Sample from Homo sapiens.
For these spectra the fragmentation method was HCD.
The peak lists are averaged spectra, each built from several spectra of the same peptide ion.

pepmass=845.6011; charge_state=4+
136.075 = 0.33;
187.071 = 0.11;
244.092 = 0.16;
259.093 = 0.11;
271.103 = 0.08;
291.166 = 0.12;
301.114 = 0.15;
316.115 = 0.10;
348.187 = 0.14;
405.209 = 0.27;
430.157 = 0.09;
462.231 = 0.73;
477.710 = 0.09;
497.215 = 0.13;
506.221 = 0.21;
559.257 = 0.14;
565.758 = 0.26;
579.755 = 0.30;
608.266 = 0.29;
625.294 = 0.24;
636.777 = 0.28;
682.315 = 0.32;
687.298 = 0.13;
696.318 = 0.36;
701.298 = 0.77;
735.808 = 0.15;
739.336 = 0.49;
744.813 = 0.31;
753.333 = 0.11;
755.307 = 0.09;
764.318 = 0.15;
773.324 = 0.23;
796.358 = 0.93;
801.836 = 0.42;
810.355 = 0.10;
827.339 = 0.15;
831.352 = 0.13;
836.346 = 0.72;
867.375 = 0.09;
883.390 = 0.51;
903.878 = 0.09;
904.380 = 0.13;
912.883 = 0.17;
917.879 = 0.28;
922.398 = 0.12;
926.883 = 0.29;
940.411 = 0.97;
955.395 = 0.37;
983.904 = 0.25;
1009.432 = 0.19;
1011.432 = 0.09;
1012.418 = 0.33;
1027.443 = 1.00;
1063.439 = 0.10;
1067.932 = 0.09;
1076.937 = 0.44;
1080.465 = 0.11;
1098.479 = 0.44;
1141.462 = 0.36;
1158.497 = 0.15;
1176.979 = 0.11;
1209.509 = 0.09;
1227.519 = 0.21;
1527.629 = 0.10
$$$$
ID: RGGSGGSHGGGSGFGGESGGSYGGGEEASGSGGGYGGGSGK
Conf.: 0.99
Other possibilities: none in contention
Modified residues: none; Molecular formula: C133H195N47O58; Explained intensity: 90%; Bond coverage: 31 of 40; Source protein: Keratin, type I cytoskeletal 9 (KRT9, P35527); Position in protein: 579-619; Protein's organism: Homo sapiens
Explained peaks:
  187.071 int GE
  244.092 int GGE
  259.093 int EE
  291.166 y3
  301.114 int GGGE
  316.115 int GEE
  348.187 y4
  405.209 y5
  462.231 y6
  477.710 b12 2+
  497.215 b13-H2O 2+
  506.221 b13 2+
  559.257 b7
  579.755 b14 2+
  608.266 b15 2+
  625.294 y7
  636.777 b16 2+
  682.315 y8
  696.318 b8
  701.298 b17 2+
  735.808 y18 2+
  739.336 y9
  744.813 b18 2+
  753.333 b9
  755.307 y19-H2O 2+
  764.318 y19 2+
  773.324 b19 2+
  796.358 y10
  801.836 b20 2+
  810.355 b10
  836.346 b21-H2O 2+
  867.375 b11
  883.390 y11
  917.879 y22 2+
  922.398 y12-H2O
  926.883 b22 2+
  940.411 y12
  955.395 b23 2+
  983.904 b24 2+
  1009.432 y13-H2O
  1011.432 b13
  1012.418 b25 2+
  1027.443 y13
  1067.932 b26-H2O 2+
  1076.937 b26 2+
  1080.465 y14-H2O
  1098.479 y14
  1141.462 b27 2+
  1158.497 b14
  1176.979 b28 2+
  1209.509 y15-H2O
  1227.519 y15
  1527.629 y19